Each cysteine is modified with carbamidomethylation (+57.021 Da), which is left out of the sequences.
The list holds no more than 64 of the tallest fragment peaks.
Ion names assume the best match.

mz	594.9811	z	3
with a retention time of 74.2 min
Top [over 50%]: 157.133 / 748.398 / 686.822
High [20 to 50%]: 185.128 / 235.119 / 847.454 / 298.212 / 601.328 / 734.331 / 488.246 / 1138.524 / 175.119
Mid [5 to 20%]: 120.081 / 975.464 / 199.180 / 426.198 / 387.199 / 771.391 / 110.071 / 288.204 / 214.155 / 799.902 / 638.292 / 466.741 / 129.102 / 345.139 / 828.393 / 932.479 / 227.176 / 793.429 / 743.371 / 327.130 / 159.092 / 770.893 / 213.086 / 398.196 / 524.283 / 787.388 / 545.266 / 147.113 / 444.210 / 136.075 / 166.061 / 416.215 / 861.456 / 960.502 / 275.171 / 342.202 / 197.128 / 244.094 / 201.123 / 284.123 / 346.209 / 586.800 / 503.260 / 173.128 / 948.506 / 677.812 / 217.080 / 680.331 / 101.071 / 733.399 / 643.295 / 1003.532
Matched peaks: 147.113 y1 | 275.171 y3 | 346.209 y4 | 828.393 y9 | 975.464 y10 | 1138.524 y11 | 638.292 y12++ | 686.822 y13++ | 743.371 y14++ | 799.902 y15++ | 185.128 b2 | 298.212 b3 | 129.102 y1-H2O | 677.812 y13-H2O++ | 157.133 a2 | 199.180 internal IL-CO | 227.176 internal IL | 235.119 internal PH | 110.071 Imm-H | 120.081 Imm-F | 136.075 Imm-Y
ID: AILIPHYFSGNSHAAGK, probability 0.99
Modifications: none
Theoretical neutral mass: 1781.9213 Da
Precursor error: +0.1 ppm
Cleavages seen: 10 of 16
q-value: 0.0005

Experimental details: Peptides were produced with trypsin as the protease. The instrument in this experiment was Orbitrap Exploris 480; ions were fragmented by HCD.